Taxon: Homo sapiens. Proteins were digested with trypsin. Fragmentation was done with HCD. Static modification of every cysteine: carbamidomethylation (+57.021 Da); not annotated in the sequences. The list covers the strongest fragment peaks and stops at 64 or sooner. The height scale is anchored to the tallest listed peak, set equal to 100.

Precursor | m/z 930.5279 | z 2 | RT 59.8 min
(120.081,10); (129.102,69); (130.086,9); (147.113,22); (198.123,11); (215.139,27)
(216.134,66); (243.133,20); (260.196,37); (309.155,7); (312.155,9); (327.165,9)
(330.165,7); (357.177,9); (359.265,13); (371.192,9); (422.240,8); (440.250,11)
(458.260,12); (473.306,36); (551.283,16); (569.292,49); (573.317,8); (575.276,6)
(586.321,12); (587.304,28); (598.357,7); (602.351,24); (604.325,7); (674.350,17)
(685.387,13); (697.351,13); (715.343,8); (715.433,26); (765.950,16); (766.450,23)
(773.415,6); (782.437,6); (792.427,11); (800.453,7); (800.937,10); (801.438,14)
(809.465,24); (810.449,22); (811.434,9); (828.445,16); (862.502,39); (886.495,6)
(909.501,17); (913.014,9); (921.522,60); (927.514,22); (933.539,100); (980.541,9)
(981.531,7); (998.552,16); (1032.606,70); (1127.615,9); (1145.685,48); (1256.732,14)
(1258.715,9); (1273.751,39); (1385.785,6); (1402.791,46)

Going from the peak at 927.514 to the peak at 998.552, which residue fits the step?
With a residue mass of 71.037, alanine (A) matches the gap of 71.038.

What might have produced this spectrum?
- ELSKEQLVAFLENVLK, 99%

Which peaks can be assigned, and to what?
  933.539 y8
  1032.606 y9
  129.102 y1-H2O
  216.134 SK internal
  921.522 parent-H2O++
  569.292 b5-H2O
  1145.685 y10
  1402.791 y12
  862.502 y7
  1273.751 y11
  260.196 y2
  473.306 y4
  587.304 b5
  215.139 a2
  715.433 y6
  809.465 y14++
  602.351 y5
  766.450 y13++ isotope
  927.514 b8
  147.113 y1
  243.133 b2
  909.501 b8-H2O
  998.552 b9
  828.445 b7
  765.950 y13++
  801.438 b14++ isotope
  1256.732 y11-NH3
  359.265 y3
  697.351 b6-H2O
  458.260 b4
  198.123 SK-H2O internal
  440.250 b4-H2O
  800.937 b14++
  120.081 imm F
  130.086 y1-NH3
  371.192 EQL internal
  312.155 b3-H2O
  357.177 LEN internal
  980.541 b9-H2O
  1127.615 b10-H2O
  573.317 b10++
  981.531 b9-NH3
  800.453 y14-H2O++
  330.165 b3

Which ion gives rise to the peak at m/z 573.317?
The peak at m/z 573.317 is b10++: the first 10 residues (ELSKEQLVAF), charge 2+.

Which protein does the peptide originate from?
DNA polymerase subunit gamma-2 (POLG2, Q9UHN1), residues 161 to 176.

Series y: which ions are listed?
y1, y2, y3, y4, y5, y6, y7, y8, y9, y10, y11, y12, y13 and y14.